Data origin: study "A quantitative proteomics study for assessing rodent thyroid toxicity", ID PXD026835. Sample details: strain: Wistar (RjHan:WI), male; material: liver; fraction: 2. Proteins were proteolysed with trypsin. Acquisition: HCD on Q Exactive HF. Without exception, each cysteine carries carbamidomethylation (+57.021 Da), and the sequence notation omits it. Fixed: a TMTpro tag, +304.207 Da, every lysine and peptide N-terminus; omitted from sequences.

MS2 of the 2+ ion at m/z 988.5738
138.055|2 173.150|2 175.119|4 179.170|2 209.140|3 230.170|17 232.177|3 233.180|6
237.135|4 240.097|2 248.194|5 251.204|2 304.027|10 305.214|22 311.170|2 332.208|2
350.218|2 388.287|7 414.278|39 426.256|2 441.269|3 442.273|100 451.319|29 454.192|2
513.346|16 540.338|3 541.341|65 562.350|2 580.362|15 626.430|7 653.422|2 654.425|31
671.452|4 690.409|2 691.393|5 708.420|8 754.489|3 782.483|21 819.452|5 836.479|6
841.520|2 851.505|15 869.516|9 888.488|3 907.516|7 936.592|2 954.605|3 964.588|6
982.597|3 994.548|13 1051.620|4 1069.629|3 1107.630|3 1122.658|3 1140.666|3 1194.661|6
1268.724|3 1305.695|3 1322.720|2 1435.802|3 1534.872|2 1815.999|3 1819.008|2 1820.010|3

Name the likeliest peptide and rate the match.
HVIQSISAQQEK (confidence 99%)

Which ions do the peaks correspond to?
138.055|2[unassigned] 173.150|2[unassigned] 175.119|4[unassigned] 179.170|2[unassigned] 209.140|3[unassigned] 230.170|17[unassigned] 232.177|3[unassigned] 233.180|6[unassigned]
237.135|4[unassigned] 240.097|2[unassigned] 248.194|5[unassigned] 251.204|2[unassigned] 304.027|10[unassigned] 305.214|22[cleaved tag] 311.170|2[unassigned] 332.208|2[unassigned]
350.218|2[unassigned] 388.287|7[unassigned] 414.278|39[a1] 426.256|2[unassigned] 441.269|3[unassigned] 442.273|100[b1] 451.319|29[y1] 454.192|2[unassigned]
513.346|16[a2] 540.338|3[unassigned] 541.341|65[b2] 562.350|2[y2-H2O] 580.362|15[y2] 626.430|7[a3] 653.422|2[unassigned] 654.425|31[b3]
671.452|4[unassigned] 690.409|2[y3-H2O] 691.393|5[y3-NH3] 708.420|8[y3] 754.489|3[a4] 782.483|21[b4] 819.452|5[y4-NH3] 836.479|6[y4]
841.520|2[a5] 851.505|15[b5-H2O] 869.516|9[b5] 888.488|3[unassigned] 907.516|7[y5] 936.592|2[unassigned] 954.605|3[a6] 964.588|6[b6-H2O]
982.597|3[b6] 994.548|13[y6] 1051.620|4[b7-H2O] 1069.629|3[b7] 1107.630|3[y7] 1122.658|3[b8-H2O] 1140.666|3[b8] 1194.661|6[y8]
1268.724|3[b9] 1305.695|3[y9-NH3] 1322.720|2[y9] 1435.802|3[y10] 1534.872|2[y11] 1815.999|3[unassigned] 1819.008|2[unassigned] 1820.010|3[unassigned]

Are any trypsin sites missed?
Missed cleavages: none.